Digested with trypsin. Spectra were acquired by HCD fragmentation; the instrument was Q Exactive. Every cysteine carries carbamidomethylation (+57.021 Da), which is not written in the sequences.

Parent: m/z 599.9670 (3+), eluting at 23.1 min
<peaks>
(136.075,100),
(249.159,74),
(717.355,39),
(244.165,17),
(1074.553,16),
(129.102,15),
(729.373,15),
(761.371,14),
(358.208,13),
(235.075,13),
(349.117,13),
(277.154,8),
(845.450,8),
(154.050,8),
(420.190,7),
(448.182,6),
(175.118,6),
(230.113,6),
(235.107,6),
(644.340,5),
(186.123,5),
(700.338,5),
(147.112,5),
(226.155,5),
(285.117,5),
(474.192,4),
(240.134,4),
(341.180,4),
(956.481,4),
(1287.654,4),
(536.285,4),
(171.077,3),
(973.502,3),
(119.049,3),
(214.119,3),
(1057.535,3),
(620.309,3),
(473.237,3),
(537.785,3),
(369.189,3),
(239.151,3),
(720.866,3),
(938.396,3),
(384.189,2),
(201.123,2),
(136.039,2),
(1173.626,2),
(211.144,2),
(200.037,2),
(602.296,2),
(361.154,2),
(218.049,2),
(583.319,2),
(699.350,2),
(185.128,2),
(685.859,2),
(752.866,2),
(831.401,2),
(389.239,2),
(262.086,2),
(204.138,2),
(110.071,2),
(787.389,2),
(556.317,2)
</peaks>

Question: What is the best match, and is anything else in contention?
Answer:
- YISM[Oxidation]NVTQKPFDNPK, near certain

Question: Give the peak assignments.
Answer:
y1: 147.11
y2: 244.17
y3: 358.21
y4: 473.24
y5: 620.31
y6: 717.36
y7: 845.45
y8: 973.50
y9: 1074.55
y9^2: 537.79
y10: 1173.63
y11: 1287.65
y11^2: 644.34
y13^2: 761.37
b2: 277.15
y1-H2O: 129.10
y2-H2O: 226.16
y3-NH3: 341.18
y5-H2O: 602.30
y6-H2O: 699.35
y8-NH3: 956.48
y9-NH3: 1057.54
y13-CH4SO^2: 729.37
y13-NH3^2: 752.87
a2: 249.16
NV-CO internal: 186.12
IS internal: 201.12
NV internal: 214.12
TQ internal: 230.11
SM[Oxidation] internal: 235.08
M[Oxidation]N internal: 262.09
SM[Oxidation]N internal: 349.12
M[Oxidation]NV internal: 361.15
SM[Oxidation]NV internal: 448.18
immonium Y: 136.08

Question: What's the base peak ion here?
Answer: m/z 136.075 is assigned as immonium Y, that is, the immonium ion of tyrosine.